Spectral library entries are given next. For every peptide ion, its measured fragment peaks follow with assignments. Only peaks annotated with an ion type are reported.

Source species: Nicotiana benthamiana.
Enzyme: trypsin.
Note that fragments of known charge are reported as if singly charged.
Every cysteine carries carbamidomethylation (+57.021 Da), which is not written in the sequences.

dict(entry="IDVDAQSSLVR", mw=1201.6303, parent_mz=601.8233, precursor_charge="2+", ms2=[(101.071, 13, "imm Q"), (175.119, 28, "y1"), (201.123, 34, "a2"), (229.118, 52, "b2"), (443.215, 8, "b4"), (561.338, 36, "y5"), (689.393, 39, "y6"), (760.431, 56, "y7"), (875.457, 100, "y8"), (974.526, 56, "y9"), (1089.552, 55, "y10")])
Confidence: 99%

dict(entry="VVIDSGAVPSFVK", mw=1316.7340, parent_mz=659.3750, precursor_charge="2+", ms2=[(120.081, 18, "imm F"), (129.102, 14, "y1-H2O"), (130.086, 4, "y1-NH3"), (147.113, 13, "y1"), (171.149, 100, "a2"), (185.165, 10, "internal VI-CO"), (199.144, 78, "b2"), (201.123, 16, "internal ID-CO"), (213.160, 7, "internal VI"), (229.118, 16, "internal ID"), (328.184, 5, "internal VID"), (331.125, 6, "internal DSGA"), (332.160, 5, "internal PSF"), (431.230, 7, "internal VPSF"), (551.298, 4, "y11-H2O++"), (577.334, 82, "y5"), (676.402, 15, "y6"), (747.439, 6, "y7"), (804.461, 29, "y8"), (891.492, 49, "y9"), (988.508, 8, "y10-H2O"), (1006.518, 71, "y10"), (1119.603, 67, "y11")])
Confidence: 99%

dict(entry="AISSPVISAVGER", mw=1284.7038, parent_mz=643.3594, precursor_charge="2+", ms2=[(157.133, 40, "a2"), (175.119, 4, "y1"), (185.128, 30, "b2"), (254.150, 6, "b3-H2O"), (272.160, 6, "b3"), (341.183, 8, "b4-H2O"), (361.182, 4, "y3"), (460.252, 3, "y4"), (531.288, 6, "y5"), (618.321, 24, "y6"), (731.404, 24, "y7"), (830.471, 9, "y8"), (927.525, 100, "y9"), (1014.557, 18, "y10"), (1101.588, 53, "y11")])
Confidence: 99%

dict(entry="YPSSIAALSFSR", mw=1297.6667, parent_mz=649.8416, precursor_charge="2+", ms2=[(120.081, 27, "imm F"), (136.076, 42, "imm Y"), (157.097, 6, "internal PS-CO"), (173.128, 7, "internal SI-CO"), (175.119, 11, "y1"), (185.092, 13, "internal PS"), (201.123, 6, "internal SI"), (233.128, 21, "a2"), (254.113, 10, "internal PSS-H2O"), (261.124, 20, "b2"), (262.153, 5, "y2"), (272.123, 10, "internal PSS"), (348.155, 8, "b3"), (385.208, 7, "internal PSSI"), (417.177, 10, "b4-H2O"), (435.188, 6, "b4"), (456.244, 5, "internal PSSIA"), (496.251, 18, "y4"), (520.277, 9, "a5"), (527.282, 4, "internal PSSIAA"), (530.260, 4, "b5-H2O"), (548.272, 4, "b5"), (609.335, 21, "y5"), (680.372, 45, "y6"), (751.409, 100, "y7"), (847.467, 4, "y8-NH3"), (864.493, 29, "y8"), (951.525, 45, "y9"), (1020.549, 7, "y10-H2O"), (1038.557, 97, "y10"), (1117.598, 5, "y11-H2O"), (1135.610, 73, "y11"), (1298.679, 80, "precursor")])
Confidence: 99%

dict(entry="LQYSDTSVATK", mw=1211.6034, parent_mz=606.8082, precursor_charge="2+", ms2=[(101.071, 2, "imm Q"), (129.102, 6, "y1-H2O"), (130.086, 3, "y1-NH3"), (136.076, 7, "imm Y"), (147.113, 7, "y1"), (214.155, 3, "a2"), (225.123, 17, "b2-NH3"), (242.150, 41, "b2"), (248.160, 5, "y2"), (319.198, 10, "y3"), (405.213, 3, "b3"), (418.266, 4, "y4"), (505.298, 6, "y5"), (721.373, 7, "y7"), (790.394, 2, "y8-H2O"), (808.409, 28, "y8"), (953.459, 6, "y9-H2O"), (971.467, 100, "y9"), (1081.516, 19, "y10-H2O"), (1082.499, 14, "y10-NH3"), (1099.525, 3, "y10")])
Confidence: 99%